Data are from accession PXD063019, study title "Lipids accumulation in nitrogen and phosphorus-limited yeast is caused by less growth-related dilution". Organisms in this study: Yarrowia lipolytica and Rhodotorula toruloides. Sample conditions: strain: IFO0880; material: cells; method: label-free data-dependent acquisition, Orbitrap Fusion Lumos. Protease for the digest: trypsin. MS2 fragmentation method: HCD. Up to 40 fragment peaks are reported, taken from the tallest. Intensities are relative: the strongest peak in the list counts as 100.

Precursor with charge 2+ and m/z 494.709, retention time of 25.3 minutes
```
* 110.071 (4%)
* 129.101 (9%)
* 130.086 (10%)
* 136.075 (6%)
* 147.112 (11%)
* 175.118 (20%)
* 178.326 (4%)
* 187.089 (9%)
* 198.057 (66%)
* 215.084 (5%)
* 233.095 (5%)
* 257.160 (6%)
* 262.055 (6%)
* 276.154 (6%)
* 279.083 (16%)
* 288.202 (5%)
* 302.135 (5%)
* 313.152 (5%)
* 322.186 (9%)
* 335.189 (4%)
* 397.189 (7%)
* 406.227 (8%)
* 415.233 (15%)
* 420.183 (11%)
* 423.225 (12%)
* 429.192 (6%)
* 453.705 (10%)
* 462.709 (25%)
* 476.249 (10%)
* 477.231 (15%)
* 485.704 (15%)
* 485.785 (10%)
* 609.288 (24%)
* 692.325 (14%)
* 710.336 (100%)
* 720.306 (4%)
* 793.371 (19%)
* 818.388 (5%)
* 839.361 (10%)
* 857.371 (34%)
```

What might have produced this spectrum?
MM(+15.99)TGEFEK, confident, 99%

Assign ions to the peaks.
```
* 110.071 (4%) [n/a]
* 129.101 (9%) [y1-H2O]
* 130.086 (10%) [y1-NH3]
* 136.075 (6%) [n/a]
* 147.112 (11%) [y1]
* 175.118 (20%) [n/a]
* 178.326 (4%) [n/a]
* 187.089 (9%) [n/a]
* 198.057 (66%) [n/a]
* 215.084 (5%) [b2-CH4SO]
* 233.095 (5%) [n/a]
* 257.160 (6%) [n/a]
* 262.055 (6%) [n/a]
* 276.154 (6%) [y2]
* 279.083 (16%) [b2]
* 288.202 (5%) [n/a]
* 302.135 (5%) [n/a]
* 313.152 (5%) [n/a]
* 322.186 (9%) [n/a]
* 335.189 (4%) [n/a]
* 397.189 (7%) [y7-CH4SO(2+)]
* 406.227 (8%) [n/a]
* 415.233 (15%) [n/a]
* 420.183 (11%) [y7-H2O(2+)]
* 423.225 (12%) [y3]
* 429.192 (6%) [y7(2+)]
* 453.705 (10%) [n/a]
* 462.709 (25%) [p-CH4SO(2+)]
* 476.249 (10%) [n/a]
* 477.231 (15%) [n/a]
* 485.704 (15%) [p-H2O(2+)]
* 485.785 (10%) [n/a]
* 609.288 (24%) [y5]
* 692.325 (14%) [y6-H2O]
* 710.336 (100%) [y6]
* 720.306 (4%) [n/a]
* 793.371 (19%) [y7-CH4SO]
* 818.388 (5%) [n/a]
* 839.361 (10%) [y7-H2O]
* 857.371 (34%) [y7]
```

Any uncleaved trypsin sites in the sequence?
No.

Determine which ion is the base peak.
The ion y6 gives the peak at m/z 710.336; it corresponds to the last 6 residues (TGEFEK), charge 1+.